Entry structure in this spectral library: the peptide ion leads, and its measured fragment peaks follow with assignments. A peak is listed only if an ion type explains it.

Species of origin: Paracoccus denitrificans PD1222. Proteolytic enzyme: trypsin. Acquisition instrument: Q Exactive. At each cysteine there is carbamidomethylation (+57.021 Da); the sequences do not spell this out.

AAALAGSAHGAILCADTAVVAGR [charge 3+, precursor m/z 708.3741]
m/z 157.134 I 1479 "internal-AL-28"
m/z 175.119 I 2497 "y1"
m/z 185.129 I 1250 "internal-AL"
m/z 214.119 I 10000 "b3"
m/z 232.077 I 870 "internal-CA"
m/z 232.140 I 2323 "y2"
m/z 256.165 I 1107 "internal-AAL"
m/z 299.207 I 2392 "a4"
m/z 303.178 I 2399 "y3"
m/z 327.203 I 3154 "b4"
m/z 347.102 I 1099 "internal-CAD"
m/z 395.204 I 1348 "b10-18^2"
m/z 398.240 I 1212 "b5"
m/z 402.246 I 4524 "y4"
m/z 501.314 I 4631 "y5"
m/z 673.400 I 5020 "y7"
m/z 755.892 I 1496 "y15^2"
m/z 788.427 I 4967 "y8"
m/z 807.411 I 1219 "b10"
m/z 859.463 I 5692 "y9"
m/z 863.444 I 2541 "y18^2"
m/z 878.449 I 3358 "b11"
m/z 898.952 I 3409 "y19^2"
m/z 955.495 I 1401 "y20^2"
m/z 991.531 I 5367 "b12"
m/z 1019.494 I 5871 "y10"
m/z 1104.623 I 2401 "b13"
m/z 1132.583 I 2958 "y11"
m/z 1373.727 I 2555 "y14"
Probability correct: 99%